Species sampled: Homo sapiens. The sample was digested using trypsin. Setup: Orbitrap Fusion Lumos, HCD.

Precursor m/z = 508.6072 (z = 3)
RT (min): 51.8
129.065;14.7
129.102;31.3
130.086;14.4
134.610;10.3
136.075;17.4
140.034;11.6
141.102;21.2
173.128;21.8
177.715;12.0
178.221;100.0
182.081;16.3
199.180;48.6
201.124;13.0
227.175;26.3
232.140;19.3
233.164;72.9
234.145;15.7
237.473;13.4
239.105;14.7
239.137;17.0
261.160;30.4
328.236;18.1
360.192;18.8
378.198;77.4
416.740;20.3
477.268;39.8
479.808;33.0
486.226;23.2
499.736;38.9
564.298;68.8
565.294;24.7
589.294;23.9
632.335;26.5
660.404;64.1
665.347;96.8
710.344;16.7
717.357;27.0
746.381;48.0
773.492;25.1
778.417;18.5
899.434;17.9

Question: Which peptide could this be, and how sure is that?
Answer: FLNK(+114.04)EITSVGSSK
Confidence: secure

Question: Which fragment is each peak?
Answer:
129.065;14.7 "?"
129.102;31.3 "y1-H2O"
130.086;14.4 "y1-NH3"
134.610;10.3 "?"
136.075;17.4 "?"
140.034;11.6 "?"
141.102;21.2 "?"
173.128;21.8 "?"
177.715;12.0 "?"
178.221;100.0 "?"
182.081;16.3 "?"
199.180;48.6 "?"
201.124;13.0 "?"
227.175;26.3 "?"
232.140;19.3 "?"
233.164;72.9 "a2"
234.145;15.7 "y2"
237.473;13.4 "?"
239.105;14.7 "?"
239.137;17.0 "y5++"
261.160;30.4 "b2"
328.236;18.1 "?"
360.192;18.8 "y4-H2O"
378.198;77.4 "y4"
416.740;20.3 "?"
477.268;39.8 "y5"
479.808;33.0 "?"
486.226;23.2 "?"
499.736;38.9 "?"
564.298;68.8 "y6"
565.294;24.7 "b9-NH3++"
589.294;23.9 "?"
632.335;26.5 "y11++"
660.404;64.1 "?"
665.347;96.8 "y7"
710.344;16.7 "?"
717.357;27.0 "?"
746.381;48.0 "b5"
773.492;25.1 "?"
778.417;18.5 "?"
899.434;17.9 "?"

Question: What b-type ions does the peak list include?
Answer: b2 and b5.